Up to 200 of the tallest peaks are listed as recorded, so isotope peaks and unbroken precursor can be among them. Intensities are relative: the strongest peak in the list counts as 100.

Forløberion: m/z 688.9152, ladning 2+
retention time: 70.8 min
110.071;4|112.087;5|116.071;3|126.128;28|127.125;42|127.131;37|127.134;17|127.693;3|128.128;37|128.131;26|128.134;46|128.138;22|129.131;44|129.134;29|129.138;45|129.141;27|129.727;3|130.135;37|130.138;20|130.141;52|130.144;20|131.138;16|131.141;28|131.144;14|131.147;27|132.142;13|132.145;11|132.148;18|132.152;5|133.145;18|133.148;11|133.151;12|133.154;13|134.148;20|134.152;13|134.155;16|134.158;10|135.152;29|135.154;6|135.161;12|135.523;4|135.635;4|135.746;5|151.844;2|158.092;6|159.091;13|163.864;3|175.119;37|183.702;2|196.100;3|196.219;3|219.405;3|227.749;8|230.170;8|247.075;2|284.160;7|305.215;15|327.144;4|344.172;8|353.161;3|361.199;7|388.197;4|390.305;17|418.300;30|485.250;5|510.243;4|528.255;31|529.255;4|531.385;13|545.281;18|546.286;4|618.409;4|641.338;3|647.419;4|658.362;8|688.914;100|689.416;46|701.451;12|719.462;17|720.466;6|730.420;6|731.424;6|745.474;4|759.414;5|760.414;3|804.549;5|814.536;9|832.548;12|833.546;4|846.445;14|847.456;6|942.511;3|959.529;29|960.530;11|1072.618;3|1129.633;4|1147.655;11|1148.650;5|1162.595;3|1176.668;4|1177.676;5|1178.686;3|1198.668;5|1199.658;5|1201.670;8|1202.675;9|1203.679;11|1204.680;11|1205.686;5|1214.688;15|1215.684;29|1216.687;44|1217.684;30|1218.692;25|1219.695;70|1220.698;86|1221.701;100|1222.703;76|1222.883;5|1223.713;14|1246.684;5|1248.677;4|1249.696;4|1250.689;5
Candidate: (+304.21)-IISTLPSWR
Estimated confidence: confident, 99%
Formula: C58[13C]7H106N14[15N]2O16
Calculated monoisotopic mass: 1375.8148 Da
Matched intensity: 65%
Taxon: Homo sapiens
Order not shown by the fragments: P6-S7
What each peak is: 175.119 -> y1+, 361.199 -> y2+, 545.281 -> y4+, 658.362 -> y5+, 759.414 -> y6+, 846.445 -> y7+, 959.529 -> y8+, 418.300 -> b1+, 531.385 -> b2+, 618.409 -> b3+, 719.462 -> b4+, 832.548 -> b5+, 158.092 -> y1-NH3+, 344.172 -> y2-NH3+, 528.255 -> y4-NH3+, 641.338 -> y5-NH3+, 942.511 -> y8-NH3+, 701.451 -> b4-H2O+, 814.536 -> b5-H2O+, 390.305 -> a1+, 804.549 -> a5+, 688.914 -> precursor++, 112.087 -> Imm-R-NH3, 159.091 -> Imm-W, 305.215 -> tag ion, 126.128 -> tag reporter, 127.125 -> tag reporter, 127.131 -> tag reporter, 127.134 -> tag reporter, 128.128 -> tag reporter, 128.131 -> tag reporter, 128.134 -> tag reporter, 128.138 -> tag reporter, 129.131 -> tag reporter, 129.134 -> tag reporter, 129.138 -> tag reporter, 129.141 -> tag reporter, 130.135 -> tag reporter, 130.138 -> tag reporter, 130.141 -> tag reporter, 130.144 -> tag reporter, 131.138 -> tag reporter, 131.141 -> tag reporter, 131.144 -> tag reporter, 131.147 -> tag reporter, 132.142 -> tag reporter, 132.145 -> tag reporter, 132.148 -> tag reporter, 132.152 -> tag reporter, 133.145 -> tag reporter, 133.148 -> tag reporter, 133.151 -> tag reporter, 133.154 -> tag reporter, 134.148 -> tag reporter, 134.152 -> tag reporter, 134.155 -> tag reporter, 134.158 -> tag reporter, 135.152 -> tag reporter, 135.154 -> tag reporter, 135.161 -> tag reporter, 529.255 -> y4-NH3+ isotope, 546.286 -> y4+ isotope, 689.416 -> precursor++ isotope, 720.466 -> b4+ isotope, 760.414 -> y6+ isotope, 833.546 -> b5+ isotope, 847.456 -> y7+ isotope, 960.530 -> y8+ isotope

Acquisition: The sample material stems from Homo sapiens. Conditions of this sample: material: cells. Proteolytic enzyme: trypsin. The peptide ions were fragmented by HCD.